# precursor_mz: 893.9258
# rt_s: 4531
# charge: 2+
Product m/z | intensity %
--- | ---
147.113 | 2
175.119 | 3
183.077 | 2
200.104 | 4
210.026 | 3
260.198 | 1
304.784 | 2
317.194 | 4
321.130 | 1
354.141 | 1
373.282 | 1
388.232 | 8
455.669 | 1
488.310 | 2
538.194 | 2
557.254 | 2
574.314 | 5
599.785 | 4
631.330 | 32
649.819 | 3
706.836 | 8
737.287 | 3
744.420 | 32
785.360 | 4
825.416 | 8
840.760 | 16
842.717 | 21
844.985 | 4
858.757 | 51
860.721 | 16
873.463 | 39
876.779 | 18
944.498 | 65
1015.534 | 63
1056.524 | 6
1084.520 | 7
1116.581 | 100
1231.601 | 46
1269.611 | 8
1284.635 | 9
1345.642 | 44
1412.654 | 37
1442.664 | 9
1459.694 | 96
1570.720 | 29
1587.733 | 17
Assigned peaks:
y1 +R 175.12
y3 +AA 317.19
y4 +A 388.23
y5 +W 574.31
y6 +G 631.33
y7 +L 744.42
y8 +E 873.46
y9 +A 944.50
y10 +A 1015.53
y11 +T 1116.58
y12 +D 1231.60
y13 +N 1345.64
y14 +N 1459.69
y15 +Q 1587.73
b2 +AQ 200.10
y14-NH3 1442.66
y15-NH3 1570.72
b2-NH3 183.08
Peptide: AQQNNDTAAELGWAAAR
Confidence in the match: firm
PTMs: none
Formula: C74H115N25O27
Precursor mass error: -1.3 ppm
Share of listed intensity explained: 71%
Bond coverage: 14 of 16
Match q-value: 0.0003
From protein: ADP-ribosylglycohydrolase (CHLRE_11g477950v5, A0A2K3D8I0)
Protein positions: 176-192
Taxon: Chlamydomonas reinhardtii
Residues whose order the peaks leave open: A1-Q2

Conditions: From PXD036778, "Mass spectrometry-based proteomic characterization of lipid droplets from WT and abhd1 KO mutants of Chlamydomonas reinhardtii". The sample under study is from Chlamydomonas reinhardtii. Experimental condition: material: isolated lipid droplets; treatment: nitrogen starvation; genotype: abhd1-2 knockout. Proteins were cut into peptides with trypsin. The instrument used was Q Exactive HF.